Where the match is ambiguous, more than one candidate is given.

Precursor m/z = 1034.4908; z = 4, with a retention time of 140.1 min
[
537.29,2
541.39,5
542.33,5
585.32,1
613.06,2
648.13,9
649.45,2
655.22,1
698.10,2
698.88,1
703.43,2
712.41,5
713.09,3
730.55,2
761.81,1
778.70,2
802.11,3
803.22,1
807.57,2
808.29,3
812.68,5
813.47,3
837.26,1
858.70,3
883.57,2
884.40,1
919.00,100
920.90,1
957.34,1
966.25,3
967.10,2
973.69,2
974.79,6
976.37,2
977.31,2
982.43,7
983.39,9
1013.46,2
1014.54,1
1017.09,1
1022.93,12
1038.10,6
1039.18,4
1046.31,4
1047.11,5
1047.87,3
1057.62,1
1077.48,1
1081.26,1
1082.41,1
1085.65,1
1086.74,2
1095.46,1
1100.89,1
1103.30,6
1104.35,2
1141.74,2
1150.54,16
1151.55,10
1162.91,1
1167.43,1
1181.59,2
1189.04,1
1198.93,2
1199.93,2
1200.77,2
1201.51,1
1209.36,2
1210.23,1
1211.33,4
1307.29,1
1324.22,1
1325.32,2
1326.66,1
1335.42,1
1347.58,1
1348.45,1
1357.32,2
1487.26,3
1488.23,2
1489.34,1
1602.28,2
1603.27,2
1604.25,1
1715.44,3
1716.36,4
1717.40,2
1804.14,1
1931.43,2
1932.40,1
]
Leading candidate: YDEEGGGEEDQDYDLSQLQQPDTVEPDAIK(tmt)PVGIR [very strong]
Chemical formula: C174[13C]4H273N44[15N]O68
Error: -1.2 ppm
Bond coverage: 11 of 34
Protein match: Cadherin-2 (Cdh2, P15116)
Observed mass: 4133.934 Da
Interpreted peaks: y5 at 541.39, y10++ at 648.13, y17+++ at 698.10, y11++ at 712.41, y20+++ at 807.57, y22+++ at 883.57, y15++ at 919.00, b9 at 966.25, b9 isotope at 967.10, y16++ at 982.43, y18++ at 1103.30, b20++ at 1150.54, b11 at 1209.36, b11 isotope at 1210.23, b13 at 1487.26, b13 isotope at 1488.23, b15 at 1715.44, b15 isotope at 1716.36

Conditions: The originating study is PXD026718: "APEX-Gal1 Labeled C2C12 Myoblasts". The analysed material came from Mus musculus. Lysate methanol-precipitated, dissolved in urea, reduced with TCEP, alkylated with iodoacetamide, biotinylated proteins enriched on streptavidin beads, trypsin digested, TMT labeled and pooled; EASY PepMap RSLC C18 nanoLC on Orbitrap Fusion Tribrid. Sample conditions: strain: C2C12; material: myoblast cells; treatment: APEX-galectin-1 proximity labeling; extract: streptavidin enrichment of biotinylated proteins. Proteolytic enzyme: trypsin. Data were collected with CID fragmentation on Orbitrap Fusion. The fragment scans are low resolution (about ±0.5 m/z).